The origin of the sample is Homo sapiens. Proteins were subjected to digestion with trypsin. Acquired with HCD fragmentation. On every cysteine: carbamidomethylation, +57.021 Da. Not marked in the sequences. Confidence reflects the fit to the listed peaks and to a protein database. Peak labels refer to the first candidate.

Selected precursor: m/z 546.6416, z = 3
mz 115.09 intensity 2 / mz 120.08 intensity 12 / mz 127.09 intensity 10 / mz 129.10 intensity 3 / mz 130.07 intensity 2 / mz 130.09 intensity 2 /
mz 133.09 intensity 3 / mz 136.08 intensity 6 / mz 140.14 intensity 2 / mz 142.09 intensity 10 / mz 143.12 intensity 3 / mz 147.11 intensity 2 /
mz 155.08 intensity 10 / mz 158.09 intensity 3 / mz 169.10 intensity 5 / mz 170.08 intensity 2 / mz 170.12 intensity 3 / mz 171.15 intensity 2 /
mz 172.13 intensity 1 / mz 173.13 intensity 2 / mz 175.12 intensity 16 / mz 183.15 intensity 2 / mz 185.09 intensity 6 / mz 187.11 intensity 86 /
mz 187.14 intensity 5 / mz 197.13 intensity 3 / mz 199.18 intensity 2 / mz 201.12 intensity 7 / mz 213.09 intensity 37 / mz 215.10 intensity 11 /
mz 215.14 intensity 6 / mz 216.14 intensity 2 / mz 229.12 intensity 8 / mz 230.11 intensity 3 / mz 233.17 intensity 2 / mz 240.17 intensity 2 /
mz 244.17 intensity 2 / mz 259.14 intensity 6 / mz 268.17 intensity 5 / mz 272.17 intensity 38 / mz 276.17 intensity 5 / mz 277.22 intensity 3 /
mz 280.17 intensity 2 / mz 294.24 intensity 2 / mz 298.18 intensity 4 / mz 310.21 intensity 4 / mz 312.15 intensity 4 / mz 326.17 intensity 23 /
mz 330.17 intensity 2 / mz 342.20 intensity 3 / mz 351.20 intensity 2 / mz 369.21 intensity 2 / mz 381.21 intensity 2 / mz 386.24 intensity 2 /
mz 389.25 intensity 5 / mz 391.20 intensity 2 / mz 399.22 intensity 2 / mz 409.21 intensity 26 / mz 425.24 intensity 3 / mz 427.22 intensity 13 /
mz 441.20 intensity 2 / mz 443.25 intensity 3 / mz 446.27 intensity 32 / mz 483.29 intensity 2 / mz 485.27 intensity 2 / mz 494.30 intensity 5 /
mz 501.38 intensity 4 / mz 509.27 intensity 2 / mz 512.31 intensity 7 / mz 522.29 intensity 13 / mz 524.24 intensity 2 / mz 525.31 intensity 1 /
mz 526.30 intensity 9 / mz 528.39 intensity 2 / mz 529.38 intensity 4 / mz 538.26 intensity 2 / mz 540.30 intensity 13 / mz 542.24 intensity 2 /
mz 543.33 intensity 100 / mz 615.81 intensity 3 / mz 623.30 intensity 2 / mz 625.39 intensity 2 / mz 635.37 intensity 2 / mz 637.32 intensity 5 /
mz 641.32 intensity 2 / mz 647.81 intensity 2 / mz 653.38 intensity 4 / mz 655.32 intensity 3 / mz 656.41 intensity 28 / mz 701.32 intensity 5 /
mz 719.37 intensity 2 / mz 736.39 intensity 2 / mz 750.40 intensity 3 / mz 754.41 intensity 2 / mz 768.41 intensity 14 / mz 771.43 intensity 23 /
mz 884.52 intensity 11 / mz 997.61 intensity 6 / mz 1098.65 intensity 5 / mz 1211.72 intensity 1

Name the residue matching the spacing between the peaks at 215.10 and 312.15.
The two peaks differ by 97.05; this matches proline (P), residue mass 97.05.

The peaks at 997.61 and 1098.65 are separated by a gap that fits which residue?
Observed difference: 101.04. Matching residue: threonine (T). Residue mass: 101.05.

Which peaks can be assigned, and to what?
* 175.12 = y1
* 276.17 = y2
* 389.25 = y3
* 446.27 = y4
* 543.33 = y5
* 272.17 = y5++
* 656.41 = y6
* 771.43 = y7
* 884.52 = y8
* 997.61 = y9
* 1098.65 = y10
* 215.10 = b2
* 312.15 = b3
* 641.32 = b6
* 158.09 = y1-NH3
* 259.14 = y2-NH3
* 525.31 = y5-H2O
* 526.30 = y5-NH3
* 623.30 = b6-H2O
* 736.39 = b7-H2O
* 187.11 = a2
* 127.09 = int(PG-CO)
* 155.08 = int(PG)
* 185.09 = int(PD-CO)
* 187.14 = int(LT-CO)
* 197.13 = int(VP)
* 201.12 = int(DL-CO)
* 213.09 = int(PD)
* 215.14 = int(LT)
* 229.12 = int(DL)
* 268.17 = int(LPG)
* 326.17 = int(PDL)
* 330.17 = int(DLT)
* 342.20 = int(LID)
* 369.21 = int(PGIT)
* 425.24 = int(VPDL)
* 427.22 = int(PDLT)
* 443.25 = int(DLTL)
* 540.30 = int(PDLTL)
* 653.38 = int(PDLTLI)

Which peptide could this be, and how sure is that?
* DVPDLTLIDLPGITR, probability 99%

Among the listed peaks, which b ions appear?
b2, b3 and b6.

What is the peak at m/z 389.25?
Assignment for m/z 389.25: y3, i.e. the last 3 residues (ITR), charge 1+.

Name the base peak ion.
The m/z 543.33 peak is y5, meaning the last 5 residues (PGITR), charge 1+.